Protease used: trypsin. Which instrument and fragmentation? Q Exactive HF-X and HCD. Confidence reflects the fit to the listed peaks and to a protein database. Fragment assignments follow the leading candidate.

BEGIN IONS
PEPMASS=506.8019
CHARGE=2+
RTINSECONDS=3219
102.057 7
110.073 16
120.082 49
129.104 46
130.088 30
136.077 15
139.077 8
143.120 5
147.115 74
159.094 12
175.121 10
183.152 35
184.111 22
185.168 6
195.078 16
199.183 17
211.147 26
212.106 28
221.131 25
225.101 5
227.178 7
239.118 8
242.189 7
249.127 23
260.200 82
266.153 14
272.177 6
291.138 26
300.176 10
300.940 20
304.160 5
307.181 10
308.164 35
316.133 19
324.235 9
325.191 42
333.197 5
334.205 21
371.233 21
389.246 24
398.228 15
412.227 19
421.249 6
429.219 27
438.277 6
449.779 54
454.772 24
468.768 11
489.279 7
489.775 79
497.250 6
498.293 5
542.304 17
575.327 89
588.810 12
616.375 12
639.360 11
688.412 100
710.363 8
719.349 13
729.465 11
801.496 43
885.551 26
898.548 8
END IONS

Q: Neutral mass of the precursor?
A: The value is 1011.589 Da, the product of (m/z − 1.00728) and 2.

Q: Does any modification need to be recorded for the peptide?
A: Nope.

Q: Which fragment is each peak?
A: 147.12 [y1 +K], 260.20 [y2 +I], 389.25 [y3 +E], 575.33 [y4 +W], 688.41 [y5 +I], 801.50 [y6 +L], 898.55 [y7 +P], 449.78 [y7++], 212.11 [b2 +NP], 325.19 [b3 +L], 438.28 [b4 +I], 129.10 [y1-H2O], 130.09 [y1-NH3], 242.19 [y2-H2O], 371.23 [y3-H2O], 195.08 [b2-NH3], 307.18 [b3-H2O], 308.16 [b3-NH3], 421.25 [b4-NH3], 184.11 [a2], 498.29 [p-NH3++], 183.15 [internal-PL-CO], 199.18 [internal-LI-CO], 211.15 [internal-PL], 227.18 [internal-LI], 272.18 [internal-IW-CO], 300.18 [internal-IW], 316.13 [internal-WE], 324.24 [internal-PLI], 429.22 [internal-IWE], 542.30 [internal-LIWE], 639.36 [internal-PLIWE], 102.06 [imm. E], 159.09 [imm. W]

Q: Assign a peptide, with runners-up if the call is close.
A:
- NPLIWEIK, probability 0.99